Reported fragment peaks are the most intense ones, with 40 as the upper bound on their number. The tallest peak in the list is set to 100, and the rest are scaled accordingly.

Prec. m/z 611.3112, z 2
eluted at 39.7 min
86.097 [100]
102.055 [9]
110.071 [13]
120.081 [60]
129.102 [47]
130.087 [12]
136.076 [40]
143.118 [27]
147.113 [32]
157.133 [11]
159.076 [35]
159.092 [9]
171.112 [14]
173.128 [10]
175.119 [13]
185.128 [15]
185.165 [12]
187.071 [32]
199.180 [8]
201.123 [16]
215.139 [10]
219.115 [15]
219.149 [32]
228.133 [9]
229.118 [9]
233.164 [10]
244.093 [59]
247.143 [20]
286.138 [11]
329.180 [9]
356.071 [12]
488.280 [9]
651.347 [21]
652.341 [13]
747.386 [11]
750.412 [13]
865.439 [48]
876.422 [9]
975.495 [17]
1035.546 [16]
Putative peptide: DAGLDVYNQVK
ID confidence: confident, 99%
Modifications: none | Theoretical neutral mass: 1220.6037 Da | Precursor mass error: +3.4 ppm | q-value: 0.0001 | Precursor neutral mass: 1220.608 Da
Fragment assignments:
86.097 [100] = L/I immonium
102.055 [9] = none
110.071 [13] = none
120.081 [60] = none
129.102 [47] = y1-H2O
130.087 [12] = y1-NH3
136.076 [40] = Y immonium
143.118 [27] = internal-GL-CO
147.113 [32] = y1
157.133 [11] = none
159.076 [35] = a2
159.092 [9] = none
171.112 [14] = internal-GL
173.128 [10] = none
175.119 [13] = none
185.128 [15] = none
185.165 [12] = none
187.071 [32] = b2
199.180 [8] = none
201.123 [16] = internal-LD-CO
215.139 [10] = none
219.115 [15] = none
219.149 [32] = none
228.133 [9] = internal-QV
229.118 [9] = internal-LD
233.164 [10] = none
244.093 [59] = b3
247.143 [20] = none
286.138 [11] = internal-GLD
329.180 [9] = none
356.071 [12] = none
488.280 [9] = y4
651.347 [21] = y5
652.341 [13] = none
747.386 [11] = none
750.412 [13] = y6
865.439 [48] = y7
876.422 [9] = none
975.495 [17] = none
1035.546 [16] = y9

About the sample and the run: Digest: trypsin.